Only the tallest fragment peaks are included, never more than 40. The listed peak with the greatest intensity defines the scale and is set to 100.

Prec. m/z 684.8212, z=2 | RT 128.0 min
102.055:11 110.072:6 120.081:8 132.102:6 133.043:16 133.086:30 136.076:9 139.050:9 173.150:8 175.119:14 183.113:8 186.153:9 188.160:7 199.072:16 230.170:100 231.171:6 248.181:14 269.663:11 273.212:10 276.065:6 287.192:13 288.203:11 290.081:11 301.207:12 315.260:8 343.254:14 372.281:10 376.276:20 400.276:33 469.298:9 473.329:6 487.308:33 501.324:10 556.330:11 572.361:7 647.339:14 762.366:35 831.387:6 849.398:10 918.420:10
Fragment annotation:
y1 +L: 132.10
y2 +V: 231.17
b1 +[TMT6plex]-G: 287.19
b2 +L: 400.28
b3 +S: 487.31
b4 +C[Carbamidomethyl]: 647.34
b5 +D: 762.37
b6 +S: 849.40
b3-H2O: 469.30
b6-H2O: 831.39
a2: 372.28
E immonium: 102.06
C(cam) immonium: 133.04
cleaved tag: 230.17
Possible peptides:
1) [TMT6plex]-GLSC[Carbamidomethyl]DSC[Carbamidomethyl]EVL, 99%
PTMs: a TMT 6/10/11-plex tag on the N-terminus, carbamidomethylation on C4 and carbamidomethylation on C7
Mass error: +1.1 ppm
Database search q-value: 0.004
Measured neutral mass: 1367.628 Da
Specificity: one end was not made by the enzyme

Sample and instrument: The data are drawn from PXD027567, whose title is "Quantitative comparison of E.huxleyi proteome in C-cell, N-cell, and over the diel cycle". The origin of the sample is Emiliania huxleyi. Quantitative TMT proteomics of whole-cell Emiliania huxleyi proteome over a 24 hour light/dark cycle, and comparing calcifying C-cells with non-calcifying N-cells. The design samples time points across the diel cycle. enzyme=trypsin. Data were collected with HCD fragmentation on Q Exactive HF.